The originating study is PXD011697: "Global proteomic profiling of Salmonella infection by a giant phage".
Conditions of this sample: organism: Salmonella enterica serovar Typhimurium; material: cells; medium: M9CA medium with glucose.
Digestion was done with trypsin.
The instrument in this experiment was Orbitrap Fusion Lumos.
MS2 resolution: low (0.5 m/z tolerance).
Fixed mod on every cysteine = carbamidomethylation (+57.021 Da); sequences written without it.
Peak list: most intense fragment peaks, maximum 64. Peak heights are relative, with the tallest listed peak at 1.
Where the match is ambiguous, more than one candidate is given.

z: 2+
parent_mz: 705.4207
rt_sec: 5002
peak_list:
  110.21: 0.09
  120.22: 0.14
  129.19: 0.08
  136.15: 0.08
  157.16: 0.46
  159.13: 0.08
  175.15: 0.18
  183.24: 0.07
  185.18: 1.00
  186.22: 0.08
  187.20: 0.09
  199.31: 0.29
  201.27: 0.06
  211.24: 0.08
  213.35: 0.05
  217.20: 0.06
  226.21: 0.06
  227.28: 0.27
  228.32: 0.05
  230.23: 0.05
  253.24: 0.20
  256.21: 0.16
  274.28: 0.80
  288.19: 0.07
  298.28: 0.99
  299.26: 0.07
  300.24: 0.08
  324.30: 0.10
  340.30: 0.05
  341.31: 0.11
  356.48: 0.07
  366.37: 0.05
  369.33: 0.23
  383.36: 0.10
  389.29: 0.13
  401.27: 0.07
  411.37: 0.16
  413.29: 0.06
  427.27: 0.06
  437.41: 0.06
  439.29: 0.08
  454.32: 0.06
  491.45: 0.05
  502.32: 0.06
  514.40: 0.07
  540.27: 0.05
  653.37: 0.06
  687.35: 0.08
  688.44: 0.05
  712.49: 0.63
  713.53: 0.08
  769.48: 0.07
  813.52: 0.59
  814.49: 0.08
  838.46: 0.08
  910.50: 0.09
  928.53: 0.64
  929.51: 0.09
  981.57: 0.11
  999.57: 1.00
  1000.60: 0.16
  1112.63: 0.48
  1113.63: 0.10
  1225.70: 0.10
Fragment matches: y1 +R 175.15, y2 +V 274.28, y3 +D 389.29, y4 +I 502.32, y6 +PL 712.49, y7 +T 813.52, y8 +D 928.53, y9 +A 999.57, y10 +L 1112.63, y11 +L 1225.70, b2 +AL 185.18, b3 +L 298.28, b4 +L 411.37, y2-18 256.21, y8-18 910.50, y9-18 981.57, y9-18^2+ 491.45, a4 383.36, a5 454.32, a2 or y1-18 157.16, y6 13C 713.53, y7 13C 814.49, y8 13C 929.51, y9 13C 1000.60, y10 13C 1113.63
Possible identities:
#1 ALLLADTPLIDVR (45%)
#2 ALLIADTPLIDVR (45%)
#3 ALLIADTPIIDVR (10%)
I/L variants: identical fragment masses.
Observed mass: 1408.827 Da